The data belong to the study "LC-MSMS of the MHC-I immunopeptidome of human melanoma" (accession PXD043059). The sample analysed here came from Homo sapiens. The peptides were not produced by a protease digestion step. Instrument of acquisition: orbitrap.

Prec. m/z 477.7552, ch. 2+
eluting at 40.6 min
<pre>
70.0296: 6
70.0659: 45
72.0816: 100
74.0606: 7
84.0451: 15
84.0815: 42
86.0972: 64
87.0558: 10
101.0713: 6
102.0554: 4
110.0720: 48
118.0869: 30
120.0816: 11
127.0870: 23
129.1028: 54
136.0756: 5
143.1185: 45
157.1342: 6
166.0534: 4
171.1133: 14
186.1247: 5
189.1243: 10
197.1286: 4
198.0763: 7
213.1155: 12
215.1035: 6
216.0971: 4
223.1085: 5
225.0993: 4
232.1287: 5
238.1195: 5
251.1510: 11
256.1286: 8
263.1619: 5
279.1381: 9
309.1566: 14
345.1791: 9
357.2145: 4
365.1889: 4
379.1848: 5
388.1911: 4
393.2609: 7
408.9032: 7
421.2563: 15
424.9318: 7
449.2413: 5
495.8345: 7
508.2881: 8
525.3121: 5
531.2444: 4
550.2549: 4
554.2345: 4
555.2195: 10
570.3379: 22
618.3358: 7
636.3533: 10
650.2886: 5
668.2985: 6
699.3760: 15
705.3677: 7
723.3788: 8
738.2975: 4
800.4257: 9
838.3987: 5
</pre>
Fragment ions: y(1) (118.0869) | y(2) (232.1287) | y(8)^2 (449.2413) | b(2) (171.1133) | b(4) (421.2563) | b(5) (508.2881) | b(6) (636.3533) | b(7) (723.3788) | y(2)-NH3 (215.1035) | b(6)-H2O (618.3358) | b(7)-H2O (705.3677) | a(2) (143.1185) | a(4) (393.2609) | internal SQ (216.0971) | internal HS (225.0993) | internal IH (251.1510) | immonium V (72.0816) | immonium Q-NH3 (84.0451) | immonium L/I (86.0972) | immonium N (87.0558) | immonium Q (101.0713) | immonium H (110.0720)
Top candidate: GLIHSQSNV
Estimated confidence: 0.99
Mods: none
Calculated monoisotopic mass: 953.4930 Da
Precursor mass error: +2.9 ppm
Intensity explained: 50%
Backbone bonds with an ion: 7 of 8
Taxon: Homo sapiens
Observed mass: 953.496 Da